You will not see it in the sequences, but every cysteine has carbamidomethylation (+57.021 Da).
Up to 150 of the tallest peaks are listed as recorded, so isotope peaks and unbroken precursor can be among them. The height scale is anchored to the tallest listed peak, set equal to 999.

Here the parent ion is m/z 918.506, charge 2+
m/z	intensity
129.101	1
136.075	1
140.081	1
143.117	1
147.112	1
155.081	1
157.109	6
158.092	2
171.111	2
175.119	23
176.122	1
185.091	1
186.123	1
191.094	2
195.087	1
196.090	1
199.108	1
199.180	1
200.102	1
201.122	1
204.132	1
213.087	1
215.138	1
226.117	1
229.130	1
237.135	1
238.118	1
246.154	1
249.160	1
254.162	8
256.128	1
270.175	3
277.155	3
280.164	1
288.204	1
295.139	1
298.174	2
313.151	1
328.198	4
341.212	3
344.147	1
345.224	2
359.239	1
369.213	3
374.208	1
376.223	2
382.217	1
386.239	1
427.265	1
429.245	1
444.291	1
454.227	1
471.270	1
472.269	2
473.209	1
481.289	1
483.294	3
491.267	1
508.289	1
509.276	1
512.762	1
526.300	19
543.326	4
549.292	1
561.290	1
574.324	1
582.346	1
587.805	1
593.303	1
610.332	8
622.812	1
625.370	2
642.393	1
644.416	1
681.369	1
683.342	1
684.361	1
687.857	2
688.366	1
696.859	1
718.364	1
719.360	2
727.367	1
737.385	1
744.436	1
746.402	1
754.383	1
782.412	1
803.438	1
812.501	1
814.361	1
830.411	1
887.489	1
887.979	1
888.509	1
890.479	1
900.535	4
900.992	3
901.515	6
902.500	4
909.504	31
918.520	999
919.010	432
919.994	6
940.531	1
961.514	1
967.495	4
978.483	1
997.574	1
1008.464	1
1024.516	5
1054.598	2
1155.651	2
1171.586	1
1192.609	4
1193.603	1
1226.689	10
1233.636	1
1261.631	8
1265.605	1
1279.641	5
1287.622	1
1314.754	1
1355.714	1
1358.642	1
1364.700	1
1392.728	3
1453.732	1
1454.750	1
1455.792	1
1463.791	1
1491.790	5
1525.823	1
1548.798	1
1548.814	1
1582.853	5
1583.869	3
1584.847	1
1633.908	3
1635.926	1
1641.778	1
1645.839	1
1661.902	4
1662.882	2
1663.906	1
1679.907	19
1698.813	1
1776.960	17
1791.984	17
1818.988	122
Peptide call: RPGAVEATGGAGPASLVGLR
Confidence: almost certain, 99%
Molecular formula: C78H134N26O25
Theoretical neutral mass: 1835.0013 Da
Bond coverage: 18 of 19
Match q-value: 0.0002
Taxon: Streptomyces rimosus
Observed mass: 1834.997 Da
Assigned peaks: 175.12 y1+; 288.20 y2+; 345.22 y3+; 444.29 y4+; 644.42 y6+; 812.50 y8+; 997.57 y11+; 1054.60 y12+; 1155.65 y13+; 1226.69 y14+; 1355.71 y15+; 1525.82 y17+; 1582.85 y18+; 1679.91 y19+; 254.16 b2+; 382.22 b4+; 481.29 b5+; 610.33 b6+; 681.37 b7+; 782.41 b8+; 967.50 b11+; 1024.52 b12+; 512.76 b12++; 561.29 b13++; 1192.61 b14+; 1279.64 b15+; 1392.73 b16+; 696.86 b16++; 1491.79 b17+; 746.40 b17++; 1548.81 b18+; 1661.90 b19+; 157.11 y1-H2O+; 158.09 y1-NH3+; 328.20 y3-NH3+; 427.27 y4-NH3+; 1662.88 y19-NH3+; 237.14 b2-NH3+; 593.30 b6-NH3+; 587.81 b14-H2O++; 1261.63 b15-H2O+; 687.86 b16-H2O++; 737.39 b17-H2O++; 1463.79 a17+; 1633.91 a19+; 909.50 parent-H2O++; 143.12 internal AV-CO; 155.08 internal PG; 171.11 internal AV; 201.12 internal SL; 226.12 internal PGA; 238.12 internal PAS-H2O; 256.13 internal PAS; 313.15 internal GPAS; 369.21 internal PASL; 454.23 internal PGAVE; 176.12 y1+ M+1; 1193.60 b14+ M+1; 1583.87 y18+ M+1

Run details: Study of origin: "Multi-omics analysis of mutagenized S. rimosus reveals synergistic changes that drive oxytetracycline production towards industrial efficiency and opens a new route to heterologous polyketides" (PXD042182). This sample is of Streptomyces rimosus subsp. rimosus origin. Glass-bead lysis in ammonium bicarbonate, trifluoroethanol, DTT/iodoacetamide, trypsin digestion, SepPak cleanup; nanoLC C18 67 min gradient on Q Exactive Plus, data-dependent top 10 HCD; MaxQuant label-free quantification. Sample details: material: cells. Cleavage enzyme: trypsin. Where isotope peaks gave a fragment's charge, it was converted to its singly charged m/z.